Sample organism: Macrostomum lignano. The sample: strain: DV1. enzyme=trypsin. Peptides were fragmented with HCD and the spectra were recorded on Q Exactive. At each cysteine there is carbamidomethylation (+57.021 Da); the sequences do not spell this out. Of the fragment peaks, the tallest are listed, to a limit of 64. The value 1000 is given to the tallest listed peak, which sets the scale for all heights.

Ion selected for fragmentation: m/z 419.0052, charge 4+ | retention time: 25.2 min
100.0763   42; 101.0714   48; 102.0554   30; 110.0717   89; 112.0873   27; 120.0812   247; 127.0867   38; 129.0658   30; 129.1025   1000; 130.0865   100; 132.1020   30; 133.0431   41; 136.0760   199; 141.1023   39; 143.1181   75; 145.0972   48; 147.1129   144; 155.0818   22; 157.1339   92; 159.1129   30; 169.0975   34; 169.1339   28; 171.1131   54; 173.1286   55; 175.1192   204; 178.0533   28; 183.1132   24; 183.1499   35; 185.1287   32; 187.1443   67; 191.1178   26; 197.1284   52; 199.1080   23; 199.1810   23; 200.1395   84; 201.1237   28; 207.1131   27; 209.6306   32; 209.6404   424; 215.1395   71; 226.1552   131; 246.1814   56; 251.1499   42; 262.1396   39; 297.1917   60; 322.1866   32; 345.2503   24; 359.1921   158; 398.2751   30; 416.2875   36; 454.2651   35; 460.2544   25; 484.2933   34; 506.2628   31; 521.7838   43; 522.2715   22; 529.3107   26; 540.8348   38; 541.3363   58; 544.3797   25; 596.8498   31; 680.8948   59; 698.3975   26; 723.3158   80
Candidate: LAKPAKYDEIKAVVK
Conf.: 0.99
Modified residues: none; Precursor mass error: -0.4 ppm; Protein match: Uncharacterized protein (BOX15_Mlig029440g2, A0A267F303); Location: 249-263; Observed mass: 1671.992 Da
Fragment assignments: 102.0554 -> immonium E | 129.1025 -> y1-H2O | 130.0865 -> y1-NH3 | 136.0760 -> immonium Y | 147.1129 -> y1 | 157.1339 -> a2 | 173.1286 -> y3++ | 185.1287 -> b2 | 197.1284 -> b4-NH3++ | 246.1814 -> y2 | 345.2503 -> y3 | 398.2751 -> y4-H2O | 416.2875 -> y4 | 454.2651 -> y12+++ | 544.3797 -> y5 | 596.8498 -> y10++ | 680.8948 -> y12++